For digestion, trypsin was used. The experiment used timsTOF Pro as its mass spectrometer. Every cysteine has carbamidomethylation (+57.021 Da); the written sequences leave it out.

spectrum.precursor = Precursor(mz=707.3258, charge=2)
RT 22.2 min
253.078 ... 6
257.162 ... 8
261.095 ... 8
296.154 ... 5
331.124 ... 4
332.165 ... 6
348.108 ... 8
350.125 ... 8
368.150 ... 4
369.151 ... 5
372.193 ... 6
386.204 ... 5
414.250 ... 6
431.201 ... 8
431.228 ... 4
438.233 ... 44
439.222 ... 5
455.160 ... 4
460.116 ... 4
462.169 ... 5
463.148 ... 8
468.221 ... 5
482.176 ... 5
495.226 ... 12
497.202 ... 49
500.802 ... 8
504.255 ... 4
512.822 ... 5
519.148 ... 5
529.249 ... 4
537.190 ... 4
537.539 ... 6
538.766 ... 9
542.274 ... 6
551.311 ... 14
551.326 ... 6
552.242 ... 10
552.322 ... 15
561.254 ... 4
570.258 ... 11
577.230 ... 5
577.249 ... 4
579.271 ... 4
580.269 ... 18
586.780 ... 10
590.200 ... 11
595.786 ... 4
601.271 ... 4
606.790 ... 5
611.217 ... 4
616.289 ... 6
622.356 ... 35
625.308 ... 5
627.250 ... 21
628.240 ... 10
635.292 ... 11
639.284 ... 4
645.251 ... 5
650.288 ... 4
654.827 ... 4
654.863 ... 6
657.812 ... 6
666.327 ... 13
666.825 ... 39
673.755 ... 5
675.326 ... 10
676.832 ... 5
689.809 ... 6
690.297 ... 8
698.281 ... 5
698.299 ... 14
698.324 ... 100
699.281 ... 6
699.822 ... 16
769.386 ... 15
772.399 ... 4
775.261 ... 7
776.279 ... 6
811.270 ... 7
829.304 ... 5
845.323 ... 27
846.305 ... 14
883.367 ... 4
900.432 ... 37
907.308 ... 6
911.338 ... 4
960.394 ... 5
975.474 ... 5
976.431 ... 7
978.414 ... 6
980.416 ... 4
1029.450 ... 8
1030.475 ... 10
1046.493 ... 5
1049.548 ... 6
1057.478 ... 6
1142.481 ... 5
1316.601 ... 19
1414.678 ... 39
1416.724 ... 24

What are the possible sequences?
QQQEMM(ox)ALYQK [very strong]

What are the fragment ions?
  698.324 precursor-18^2+
  497.202 b4-17
  438.233 y3
  900.432 y7
  622.356 y5
  845.323 b7-18
  627.250 b5-18
  769.386 y6
  846.305 b7-17
  495.226 M(ox)ALY internal
  570.258 y9-18^2+
  628.240 b5-17
  675.326 precursor-64^2+
  257.162 y2-18
  775.261 b6-17
  976.431 b8
  551.326 y4
  332.165 M(ox)AL internal
  579.271 y9^2+
  368.150 b3-17

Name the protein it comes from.
Membrane protein insertase YidC (yidC, B8H1E8), residues 438 to 448.

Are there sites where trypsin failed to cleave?
It has none.

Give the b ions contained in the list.
b8.